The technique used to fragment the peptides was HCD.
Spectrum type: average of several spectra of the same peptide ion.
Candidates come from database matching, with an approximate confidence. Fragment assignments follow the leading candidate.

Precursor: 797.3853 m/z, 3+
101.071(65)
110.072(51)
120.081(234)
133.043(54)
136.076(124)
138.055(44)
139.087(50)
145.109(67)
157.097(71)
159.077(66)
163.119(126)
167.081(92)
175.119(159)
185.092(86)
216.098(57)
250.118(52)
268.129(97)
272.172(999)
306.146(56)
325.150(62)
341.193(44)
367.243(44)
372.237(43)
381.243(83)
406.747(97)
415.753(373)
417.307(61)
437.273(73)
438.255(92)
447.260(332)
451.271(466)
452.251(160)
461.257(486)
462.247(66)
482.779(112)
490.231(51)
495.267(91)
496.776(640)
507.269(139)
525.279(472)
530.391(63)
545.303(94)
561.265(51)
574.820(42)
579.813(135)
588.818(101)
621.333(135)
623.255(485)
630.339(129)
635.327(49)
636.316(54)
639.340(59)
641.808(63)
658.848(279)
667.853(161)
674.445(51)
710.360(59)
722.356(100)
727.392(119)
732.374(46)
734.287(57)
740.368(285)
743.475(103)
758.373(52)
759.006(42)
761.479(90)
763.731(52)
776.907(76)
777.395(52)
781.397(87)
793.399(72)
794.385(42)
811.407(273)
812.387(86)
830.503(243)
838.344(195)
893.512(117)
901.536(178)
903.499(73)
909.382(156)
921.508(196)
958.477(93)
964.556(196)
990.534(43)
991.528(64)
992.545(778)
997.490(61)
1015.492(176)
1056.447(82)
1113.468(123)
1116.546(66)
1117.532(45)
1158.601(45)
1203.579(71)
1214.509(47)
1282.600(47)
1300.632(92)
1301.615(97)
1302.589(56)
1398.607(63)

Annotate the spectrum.
175.119: y1
272.172: y2
623.255: y5
838.344: y7
909.382: y8
1056.447: y9
1113.468: y10
1398.607: y13
417.307: b1
530.391: b2
674.445: b4
761.479: b5
381.243: b5^2
921.508: b6
461.257: b6^2
992.545: b7
496.776: b7^2
545.303: b8^2
588.818: b9^2
639.340: b10^2
667.853: b11^2
776.907: b13^2
341.193: y3-H3PO4
525.279: y5-H3PO4
734.287: y6-NH3
740.368: y7-H3PO4
811.407: y8-H3PO4
958.477: y9-H3PO4
1015.492: y10-H3PO4
1116.546: y11-H3PO4
1203.579: y12-H3PO4
1300.632: y13-H3PO4
372.237: b5-H2O^2
903.499: b6-H2O
452.251: b6-H2O^2
579.813: b9-H2O^2
630.339: b10-H2O^2
658.848: b11-H2O^2
893.512: a6
964.556: a7
157.097: int PS-CO
159.077: int TG
167.081: int PS-H2O
185.092: int PS
216.098: int SQ
306.146: int TGF
490.231: int PSTGF
561.265: int PSTGFA
101.071: imm Q
120.081: imm F
133.043: imm C(cam)
145.109: whole tag
777.395: b13^2+i
1117.532: y11-H3PO4+i
1301.615: y13-H3PO4+i

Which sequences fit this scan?
[iTRAQ4plex]-K[iTRAQ4plex]LSGSC[Carbamidomethyl]APSTGFASQPSS[Phospho]PR
ID confidence: 0.98

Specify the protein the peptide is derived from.
DNA helicase B (Helb, Q6NVF4), residues 929 to 948.

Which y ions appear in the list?
y1, y2, y5, y7, y8, y9, y10 and y13.

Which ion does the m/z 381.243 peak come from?
At m/z 381.243 the ion is b5^2, which denotes the first 5 residues (KLSGS), charge 2+.